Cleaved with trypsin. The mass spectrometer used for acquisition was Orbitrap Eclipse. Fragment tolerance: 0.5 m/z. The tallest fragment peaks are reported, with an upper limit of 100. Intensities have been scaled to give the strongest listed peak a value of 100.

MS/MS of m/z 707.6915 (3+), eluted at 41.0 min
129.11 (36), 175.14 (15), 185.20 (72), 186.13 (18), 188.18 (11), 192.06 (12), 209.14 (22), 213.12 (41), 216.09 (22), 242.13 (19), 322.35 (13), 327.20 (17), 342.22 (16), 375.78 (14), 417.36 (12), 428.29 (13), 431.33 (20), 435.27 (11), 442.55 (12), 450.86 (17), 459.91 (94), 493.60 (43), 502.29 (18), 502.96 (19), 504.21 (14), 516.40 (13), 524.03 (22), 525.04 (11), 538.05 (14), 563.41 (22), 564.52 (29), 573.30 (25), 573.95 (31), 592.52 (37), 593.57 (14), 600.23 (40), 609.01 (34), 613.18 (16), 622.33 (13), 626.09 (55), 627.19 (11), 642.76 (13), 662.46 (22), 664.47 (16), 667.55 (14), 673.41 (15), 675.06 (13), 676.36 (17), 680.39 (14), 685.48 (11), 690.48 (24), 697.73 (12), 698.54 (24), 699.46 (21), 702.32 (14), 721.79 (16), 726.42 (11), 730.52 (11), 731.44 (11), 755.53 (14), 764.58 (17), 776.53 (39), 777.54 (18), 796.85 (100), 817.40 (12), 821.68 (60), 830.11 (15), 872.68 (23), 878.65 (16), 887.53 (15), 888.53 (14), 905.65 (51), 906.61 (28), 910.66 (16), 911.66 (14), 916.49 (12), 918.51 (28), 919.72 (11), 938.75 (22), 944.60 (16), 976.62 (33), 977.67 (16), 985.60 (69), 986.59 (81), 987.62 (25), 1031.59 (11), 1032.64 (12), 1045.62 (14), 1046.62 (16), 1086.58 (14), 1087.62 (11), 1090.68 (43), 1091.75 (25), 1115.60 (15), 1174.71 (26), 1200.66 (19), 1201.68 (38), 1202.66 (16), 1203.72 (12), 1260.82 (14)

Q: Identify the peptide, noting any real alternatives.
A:
1. AHSAHTGAQGLNAENVQLFR - 99%

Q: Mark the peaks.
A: b(10)++ = 459.91, y(7) = 905.65, y(9) = 1090.68, y(6) = 776.53, b(13)++ = 609.01, y(8) = 976.62, b(12)-H2O++ = 564.52, b(10) = 918.51, y(7) M+1 = 906.61, b(12)++ = 573.30, y(9) M+1 = 1091.75, y(4) = 563.41, b(2) = 209.14, y(5) = 662.46, b(9)++ = 431.33, y(6) M+1 = 777.54, y(8) M+1 = 977.67, b(14)++ = 673.41, y(1) = 175.14, y(7)-H2O = 887.53, y(11) = 1260.82, y(2) = 322.35, b(11)++ = 516.40, y(3)-H2O = 417.36, y(3) = 435.27, y(13)++ or b(15)++ = 730.52, b(11) = 1031.59